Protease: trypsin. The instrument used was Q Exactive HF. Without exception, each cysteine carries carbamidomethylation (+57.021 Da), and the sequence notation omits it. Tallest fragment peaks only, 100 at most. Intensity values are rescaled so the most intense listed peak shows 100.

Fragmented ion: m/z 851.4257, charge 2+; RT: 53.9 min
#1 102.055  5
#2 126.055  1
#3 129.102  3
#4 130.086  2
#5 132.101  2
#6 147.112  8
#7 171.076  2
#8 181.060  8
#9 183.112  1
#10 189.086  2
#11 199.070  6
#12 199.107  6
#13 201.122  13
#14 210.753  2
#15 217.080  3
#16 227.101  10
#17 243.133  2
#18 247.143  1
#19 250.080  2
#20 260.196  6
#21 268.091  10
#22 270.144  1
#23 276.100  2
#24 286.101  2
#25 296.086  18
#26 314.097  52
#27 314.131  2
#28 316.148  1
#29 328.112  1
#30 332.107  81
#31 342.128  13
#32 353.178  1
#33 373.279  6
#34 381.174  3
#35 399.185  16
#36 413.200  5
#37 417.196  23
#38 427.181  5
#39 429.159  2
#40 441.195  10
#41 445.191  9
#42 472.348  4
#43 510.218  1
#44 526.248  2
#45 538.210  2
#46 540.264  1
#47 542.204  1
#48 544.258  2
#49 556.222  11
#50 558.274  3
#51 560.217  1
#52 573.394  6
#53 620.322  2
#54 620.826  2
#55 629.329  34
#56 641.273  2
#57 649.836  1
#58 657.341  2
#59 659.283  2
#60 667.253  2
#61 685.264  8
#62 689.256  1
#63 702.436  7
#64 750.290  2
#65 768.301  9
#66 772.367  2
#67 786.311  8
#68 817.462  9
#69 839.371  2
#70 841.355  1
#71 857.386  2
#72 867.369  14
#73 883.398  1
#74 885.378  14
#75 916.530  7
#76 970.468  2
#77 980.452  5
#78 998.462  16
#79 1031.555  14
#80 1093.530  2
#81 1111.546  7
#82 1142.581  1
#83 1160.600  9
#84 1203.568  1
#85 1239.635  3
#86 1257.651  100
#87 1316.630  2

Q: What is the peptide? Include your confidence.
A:
1. ESDIPEDVDETVIIK: 0.99

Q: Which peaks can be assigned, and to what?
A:
a1	102.055
y1-H2O	129.102
y1-NH3	130.086
y1	147.112
int. TV-H2O	183.112
a2	189.086
b2-H2O	199.070
int. PE-CO	199.107
int. TV	201.122
b2	217.080
int. PE	227.101
y2	260.196
b3-H2O	314.097
int. SDI	316.148
b3	332.107
int. PED	342.128
y3	373.279
int. SDIP	413.200
a4	417.196
b4-H2O	427.181
int. PEDV	441.195
b4	445.191
y4	472.348
int. PEDVD	556.222
y5	573.394
y11-H2O 2+	620.322
y11-H2O 2+ M+1	620.826
y11 2+	629.329
int. PEDVDE	685.264
y6	702.436
b7-H2O	768.301
b7	786.311
y7	817.462
a8	857.386
b8-H2O	867.369
b8	885.378
y8	916.530
y9	1031.555
y10-H2O	1142.581
y10	1160.600
y11-H2O	1239.635
y11	1257.651

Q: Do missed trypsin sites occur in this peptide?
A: None were missed.

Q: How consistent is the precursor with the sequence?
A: The calculated value is m/z 851.4251, and the resulting error is +0.7 ppm.

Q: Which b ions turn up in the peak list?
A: b2, b3, b4, b7 and b8.